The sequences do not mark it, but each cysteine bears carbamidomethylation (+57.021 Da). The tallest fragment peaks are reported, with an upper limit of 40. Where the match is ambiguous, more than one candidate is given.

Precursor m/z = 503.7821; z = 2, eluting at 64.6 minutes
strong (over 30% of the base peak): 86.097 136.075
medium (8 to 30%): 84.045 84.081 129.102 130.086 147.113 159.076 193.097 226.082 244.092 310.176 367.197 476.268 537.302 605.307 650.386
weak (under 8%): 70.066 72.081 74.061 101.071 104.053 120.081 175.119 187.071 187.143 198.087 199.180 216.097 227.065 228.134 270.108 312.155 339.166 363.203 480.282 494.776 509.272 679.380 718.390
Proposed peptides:
1) QDIIGLGYK: very high
Modifications: none | Calculated mass: 1005.5495 Da | Mass error: +0.1 ppm | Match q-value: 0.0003
Peaks accounted for: 147.113 -> y1, 310.176 -> y2, 367.197 -> y3, 480.282 -> y4, 537.302 -> y5, 650.386 -> y6, 244.092 -> b2, 129.102 -> y1-H2O, 130.086 -> y1-NH3, 226.082 -> b2-H2O, 227.065 -> b2-NH3, 339.166 -> b3-H2O, 509.272 -> b5-H2O, 679.380 -> b7-H2O, 101.071 -> a1, 216.097 -> a2, 494.776 -> precursor-H2O^2, 228.134 -> internal GLG, 84.045 -> immonium Q-NH3, 84.081 -> immonium K-NH3, 86.097 -> immonium L/I, 136.075 -> immonium Y

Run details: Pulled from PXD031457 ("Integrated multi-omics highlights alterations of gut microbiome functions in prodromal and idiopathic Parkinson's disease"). Sample details: organism: human gut metagenome; material: feces. Proteolysis: trypsin. Analysis was carried out on Q Exactive HF.